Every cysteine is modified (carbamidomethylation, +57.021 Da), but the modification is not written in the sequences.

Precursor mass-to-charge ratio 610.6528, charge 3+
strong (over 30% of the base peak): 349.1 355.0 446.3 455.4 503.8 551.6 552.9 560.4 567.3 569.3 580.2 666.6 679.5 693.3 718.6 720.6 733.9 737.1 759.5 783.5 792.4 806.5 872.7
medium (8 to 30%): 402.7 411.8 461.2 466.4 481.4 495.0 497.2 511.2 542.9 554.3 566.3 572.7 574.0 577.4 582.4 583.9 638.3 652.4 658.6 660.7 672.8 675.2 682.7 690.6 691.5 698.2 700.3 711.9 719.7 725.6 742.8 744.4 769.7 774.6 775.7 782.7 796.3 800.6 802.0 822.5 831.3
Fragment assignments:
y4	466.4
y5 +T	567.3
y6 +A	638.3
y8 +PS	822.5
y8^2	411.8
y9^2 +S	455.4
y11^2 +LD	569.3
y14^2 +YAL	742.8
y15^2 +V	792.4
b5	580.2
b6 +L	693.3
b7 +L	806.5
Assignment: FVVYALLDSPSATGAYR
How sure: 99%
Next best: n/a
Modifications: none
Chemical formula: C85H128N20O25
Precursor error: +0.3 ppm
Matched intensity: 22%
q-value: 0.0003
Precursor neutral mass: 1828.937 Da

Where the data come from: Protein cleavage by trypsin. The fragment scans are low resolution (about ±0.5 m/z).